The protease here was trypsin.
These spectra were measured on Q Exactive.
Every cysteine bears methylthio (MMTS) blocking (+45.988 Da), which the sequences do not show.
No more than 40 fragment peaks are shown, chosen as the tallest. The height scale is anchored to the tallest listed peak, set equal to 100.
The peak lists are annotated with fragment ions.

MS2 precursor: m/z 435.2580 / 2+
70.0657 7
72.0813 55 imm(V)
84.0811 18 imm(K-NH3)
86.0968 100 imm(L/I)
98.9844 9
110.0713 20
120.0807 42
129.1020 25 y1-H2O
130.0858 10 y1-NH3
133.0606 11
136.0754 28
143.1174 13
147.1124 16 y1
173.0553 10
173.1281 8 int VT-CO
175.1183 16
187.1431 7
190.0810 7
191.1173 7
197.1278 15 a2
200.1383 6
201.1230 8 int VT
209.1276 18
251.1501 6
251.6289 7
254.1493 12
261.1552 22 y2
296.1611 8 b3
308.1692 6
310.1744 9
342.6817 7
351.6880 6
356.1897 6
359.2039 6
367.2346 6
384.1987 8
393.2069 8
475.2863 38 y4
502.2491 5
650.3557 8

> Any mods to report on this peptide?
Yes. Mods: cyclisation to pyroglutamate on the N-terminus.

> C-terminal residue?
Lysine, i.e. K.

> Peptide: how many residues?
Residues: 8.

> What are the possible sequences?
[-17.0265]-QIAVTINK
Confidence in the match: 99%

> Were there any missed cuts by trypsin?
Missed cleavages: none.